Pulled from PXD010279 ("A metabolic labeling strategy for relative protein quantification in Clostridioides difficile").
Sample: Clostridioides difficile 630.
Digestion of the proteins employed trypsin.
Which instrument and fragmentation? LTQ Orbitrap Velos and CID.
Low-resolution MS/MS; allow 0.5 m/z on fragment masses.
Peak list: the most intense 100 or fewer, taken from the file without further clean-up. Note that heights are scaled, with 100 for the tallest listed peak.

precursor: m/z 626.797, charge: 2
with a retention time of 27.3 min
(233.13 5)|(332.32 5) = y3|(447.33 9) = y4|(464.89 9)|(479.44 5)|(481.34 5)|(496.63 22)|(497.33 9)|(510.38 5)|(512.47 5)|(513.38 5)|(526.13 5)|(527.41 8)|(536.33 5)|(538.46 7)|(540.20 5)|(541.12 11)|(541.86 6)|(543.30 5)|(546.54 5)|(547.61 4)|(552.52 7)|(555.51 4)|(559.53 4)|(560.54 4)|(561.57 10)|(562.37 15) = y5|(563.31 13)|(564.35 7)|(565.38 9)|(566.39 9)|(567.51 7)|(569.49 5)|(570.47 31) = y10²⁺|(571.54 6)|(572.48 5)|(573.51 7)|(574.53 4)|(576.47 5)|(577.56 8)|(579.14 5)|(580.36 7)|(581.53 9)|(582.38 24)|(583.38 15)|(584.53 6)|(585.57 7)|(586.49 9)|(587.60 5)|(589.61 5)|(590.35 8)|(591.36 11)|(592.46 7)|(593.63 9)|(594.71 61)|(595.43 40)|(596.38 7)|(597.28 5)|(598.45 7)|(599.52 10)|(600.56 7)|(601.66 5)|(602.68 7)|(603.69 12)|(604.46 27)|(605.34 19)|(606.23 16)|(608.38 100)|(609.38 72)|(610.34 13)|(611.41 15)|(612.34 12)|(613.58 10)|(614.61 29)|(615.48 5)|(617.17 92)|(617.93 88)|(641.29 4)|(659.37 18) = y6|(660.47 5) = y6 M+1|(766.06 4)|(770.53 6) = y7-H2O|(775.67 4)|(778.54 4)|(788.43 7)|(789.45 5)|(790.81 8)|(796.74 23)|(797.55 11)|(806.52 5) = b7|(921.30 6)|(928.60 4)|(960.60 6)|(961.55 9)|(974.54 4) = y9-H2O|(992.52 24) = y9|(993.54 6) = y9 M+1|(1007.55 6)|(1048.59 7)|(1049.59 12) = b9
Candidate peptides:
* IFGM[Oxidation]EPDDKGK 99%
Calculated mass: 1251.5805 Da
Intensity explained: 11%
Bond coverage: 7 of 10
Protein's organism: Clostridioides difficile
Observed mass: 1251.579 Da